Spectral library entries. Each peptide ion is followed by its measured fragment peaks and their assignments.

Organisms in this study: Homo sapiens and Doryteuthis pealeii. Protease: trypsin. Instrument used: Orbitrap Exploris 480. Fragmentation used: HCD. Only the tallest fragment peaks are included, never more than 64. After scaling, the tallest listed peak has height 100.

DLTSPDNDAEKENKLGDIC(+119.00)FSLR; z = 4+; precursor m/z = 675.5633
189.086 7 internal-TS
197.128 4 internal-LT-18
199.180 5
201.123 100 a2
207.112 5 internal-FS-28
212.066 6
213.086 9 internal-PD
215.139 4 internal-LT
226.081 6
226.117 5
229.093 8
229.118 23 b2
235.107 4 internal-FS
240.134 3
242.149 3
284.159 3
303.213 3
312.155 8 b3-18
323.098 6
327.129 5 internal-PDN
330.166 5 b3
340.124 6
357.151 12
381.216 3
399.186 4 b4-18
438.729 4
442.156 6 internal-PDND
470.235 5
476.920 4
502.777 8
522.305 4 y4
545.350 4
559.319 5
571.258 6
571.762 7 y9^2+
594.837 7
627.798 4
659.358 9
691.326 4
714.880 7
723.388 6
744.313 11 y5
756.011 6
761.429 9
761.683 29 y19^3+
771.721 4
790.692 8 y20^3+
821.406 4 y13^2+
851.438 3
857.393 10 y6
859.468 4
876.450 15
885.930 3 y14^2+
919.491 5
921.440 4 y15^2+
924.485 4
933.167 3
972.420 6 y7
1004.546 10
1029.447 32 y8
1035.977 6 y17^2+
1093.492 6 y18^2+
1142.025 6 y19^2+
1142.525 24 y9
Probability: 0.90

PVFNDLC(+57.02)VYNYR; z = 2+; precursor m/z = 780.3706
157.133 66
158.092 9 y1-17
159.113 9
167.081 8
169.133 100 a2
171.113 10
173.092 13
175.119 47 y1
181.097 10
183.077 9
185.128 20
197.128 60 b2
199.108 9
200.139 8
201.087 25
201.123 8
212.103 8
213.087 10
215.139 8
216.134 7
217.135 8
240.134 29
258.145 7
259.093 10
278.114 9 internal-YN
284.161 7
299.139 7
312.156 8
322.187 19
326.171 7
344.197 7 b3
364.149 15
377.146 7 internal-FND
452.226 8 y3
518.304 7
579.289 16
598.826 8
615.286 16 y4
619.351 7
678.356 33
680.354 14
703.425 13
714.355 13 y5
744.411 7
771.394 16
806.451 42
826.440 9
831.477 8
872.988 9
874.385 37 y6
919.538 21
924.981 8
928.502 12
945.526 17
987.469 31 y7
1016.557 9
1033.579 42
1073.615 7
1102.499 28 y8
1196.637 22
1216.540 36 y9
1359.702 7
1363.608 73 y10
1462.677 12 y11
Probability: 0.99

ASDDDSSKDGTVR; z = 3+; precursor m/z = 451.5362
157.061 5
158.092 8 y1-17
159.076 12 b2
171.076 5
175.072 5
175.119 100 y1
180.105 12
181.061 5
189.087 4
196.145 9
197.129 8
199.071 5
199.108 8
201.123 5
203.066 9
214.155 8
216.098 5
216.134 10
226.082 8
227.066 16
227.102 5
240.134 7
244.093 52
249.160 17
262.151 7
271.176 6
277.154 8
303.214 32
330.195 7
342.177 7
357.177 5
359.204 45
385.219 14
385.711 28
387.199 26
394.225 6
402.283 8
412.224 11
416.227 14
425.222 5 y8^2+
432.256 17 y4
434.242 8
441.779 22
442.275 37
443.226 11
460.252 30
482.738 5 y9^2+
529.271 12 y5-18
530.378 5
540.250 6 y10^2+
544.273 5
546.299 55
547.288 11 y5
557.267 6
575.278 15
597.759 6 y11^2+
642.355 8
644.299 10
659.380 73
662.310 25
762.413 4 y7
770.418 5
788.473 4
893.387 5
Probability: 0.99